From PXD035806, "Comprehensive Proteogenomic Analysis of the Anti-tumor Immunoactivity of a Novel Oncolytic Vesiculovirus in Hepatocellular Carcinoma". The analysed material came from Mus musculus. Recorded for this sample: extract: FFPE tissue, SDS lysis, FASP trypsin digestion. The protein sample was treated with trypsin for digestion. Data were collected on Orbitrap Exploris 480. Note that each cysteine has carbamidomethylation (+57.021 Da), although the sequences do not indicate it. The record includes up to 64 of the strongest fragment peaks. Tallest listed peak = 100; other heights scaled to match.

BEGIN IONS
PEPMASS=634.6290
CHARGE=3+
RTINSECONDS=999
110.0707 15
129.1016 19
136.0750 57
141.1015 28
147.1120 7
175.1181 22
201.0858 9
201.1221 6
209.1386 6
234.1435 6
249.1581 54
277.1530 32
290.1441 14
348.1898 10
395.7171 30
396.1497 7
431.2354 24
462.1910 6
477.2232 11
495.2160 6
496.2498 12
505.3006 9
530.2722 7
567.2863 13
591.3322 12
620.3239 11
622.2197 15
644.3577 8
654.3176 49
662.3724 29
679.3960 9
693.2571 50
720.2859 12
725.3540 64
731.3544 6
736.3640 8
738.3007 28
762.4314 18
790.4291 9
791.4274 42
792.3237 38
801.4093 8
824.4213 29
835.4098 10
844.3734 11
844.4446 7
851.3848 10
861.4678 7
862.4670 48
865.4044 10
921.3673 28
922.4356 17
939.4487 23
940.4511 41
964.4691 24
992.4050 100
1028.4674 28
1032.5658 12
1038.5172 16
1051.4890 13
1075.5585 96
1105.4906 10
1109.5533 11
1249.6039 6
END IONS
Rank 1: EHEVQDIESSQDTGLSK [90%]
Mass error: +0.1 ppm | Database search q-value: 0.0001 | Species: Mus musculus
What each peak is: Imm-H 110.0707; y1-H2O+ 129.1016; y1+ 147.1120; y2+ 234.1435; b3+ 396.1497; b4+ 495.2160; y5+ 505.3006; y6+ 620.3239; b6-H2O+ 720.2859; y7-NH3+ 731.3544; b6+ 738.3007; y8+ 835.4098; b7+ 851.3848; y9+ 922.4356; y10+ 1051.4890
Probably mixed in: RPLHSAQAVDVASASSFR (3+), giving y1+ 175.1181; y4+ 496.2498; y5+ 567.2863; b5+ 591.3322; y6+ 654.3176; b6+ 662.3724; y7+ 725.3540; b7+ 790.4291; y8+ 824.4213; b8+ 861.4678; y9+ 939.4487; y10+ 1038.5172; b10+ 1075.5585; y11+ 1109.5533